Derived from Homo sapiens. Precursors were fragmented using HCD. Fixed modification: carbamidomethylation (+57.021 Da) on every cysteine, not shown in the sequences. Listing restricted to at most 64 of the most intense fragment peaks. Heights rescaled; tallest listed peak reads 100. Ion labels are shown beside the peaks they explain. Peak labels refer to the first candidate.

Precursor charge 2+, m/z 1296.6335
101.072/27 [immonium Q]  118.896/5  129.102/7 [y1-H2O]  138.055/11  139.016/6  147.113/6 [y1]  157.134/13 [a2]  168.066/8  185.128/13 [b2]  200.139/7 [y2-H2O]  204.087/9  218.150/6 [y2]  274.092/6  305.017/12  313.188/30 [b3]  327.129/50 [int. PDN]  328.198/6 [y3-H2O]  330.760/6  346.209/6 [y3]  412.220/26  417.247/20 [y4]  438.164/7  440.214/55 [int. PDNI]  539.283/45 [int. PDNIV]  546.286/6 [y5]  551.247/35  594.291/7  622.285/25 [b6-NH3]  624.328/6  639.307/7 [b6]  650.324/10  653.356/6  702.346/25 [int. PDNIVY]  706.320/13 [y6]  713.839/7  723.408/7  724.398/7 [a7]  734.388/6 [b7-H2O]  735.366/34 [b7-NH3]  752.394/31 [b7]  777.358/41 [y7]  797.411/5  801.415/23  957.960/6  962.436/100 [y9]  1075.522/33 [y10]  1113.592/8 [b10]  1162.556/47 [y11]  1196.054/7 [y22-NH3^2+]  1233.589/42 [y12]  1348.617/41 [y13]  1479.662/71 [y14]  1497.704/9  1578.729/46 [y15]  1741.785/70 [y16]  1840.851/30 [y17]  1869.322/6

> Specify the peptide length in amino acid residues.
It contains 24 residues.

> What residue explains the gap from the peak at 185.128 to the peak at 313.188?
Taking the difference yields 128.060, in agreement with glutamine (Q), residue mass 128.059.

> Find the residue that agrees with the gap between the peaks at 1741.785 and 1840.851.
Gap 99.066: valine (V), residue mass 99.068.

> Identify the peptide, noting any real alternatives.
AIQPDNIVYVMDASIGQACEAQAK
Probability correct: 90%

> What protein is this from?
Signal recognition particle subunit SRP54 (SRP54, P61011), residues 211 to 234.

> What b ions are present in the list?
b2, b3, b6, b7 and b10.

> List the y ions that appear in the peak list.
y1, y2, y3, y4, y5, y6, y7, y9, y10, y11, y12, y13, y14, y15, y16 and y17.